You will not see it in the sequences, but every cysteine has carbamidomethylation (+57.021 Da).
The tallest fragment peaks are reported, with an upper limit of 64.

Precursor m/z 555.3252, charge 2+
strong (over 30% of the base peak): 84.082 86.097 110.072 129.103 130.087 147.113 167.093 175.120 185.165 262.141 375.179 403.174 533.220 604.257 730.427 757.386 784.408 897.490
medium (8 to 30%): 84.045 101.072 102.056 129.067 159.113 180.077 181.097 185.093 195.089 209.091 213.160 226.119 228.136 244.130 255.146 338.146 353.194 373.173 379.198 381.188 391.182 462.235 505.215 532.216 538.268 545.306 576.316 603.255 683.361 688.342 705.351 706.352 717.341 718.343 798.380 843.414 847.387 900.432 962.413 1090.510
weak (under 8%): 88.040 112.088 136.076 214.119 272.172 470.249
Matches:
1. IVLTGGVAHSR [very high, 99%]
Molecular formula: C48H84N16O14; Calculated mass: 1108.6353 Da; Error: +0.5 ppm; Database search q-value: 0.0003; From protein: Glycerol-3-phosphate regulon repressor (glpR3, A0ABY3YVP3); Protein positions: 146-156; Precursor neutral mass: 1108.636 Da
Marked peaks: 86.097: imm. L/I, 110.072: imm. H, 112.088: imm. R-NH3, 175.120: y1, 185.165: a2, 213.160: b2, 214.119: internal GGV, 228.136: internal GVA, 470.249: y4, 683.361: y7, 784.408: y8, 897.490: y9

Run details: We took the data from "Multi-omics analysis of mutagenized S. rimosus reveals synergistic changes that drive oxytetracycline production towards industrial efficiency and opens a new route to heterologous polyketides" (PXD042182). The sample comes from Streptomyces rimosus subsp. rimosus. Recorded for this sample: material: cells. Digestion was done with trypsin. Tandem mass spectra were obtained on Q Exactive HF. Where isotope peaks gave a fragment's charge, it was converted to its singly charged m/z.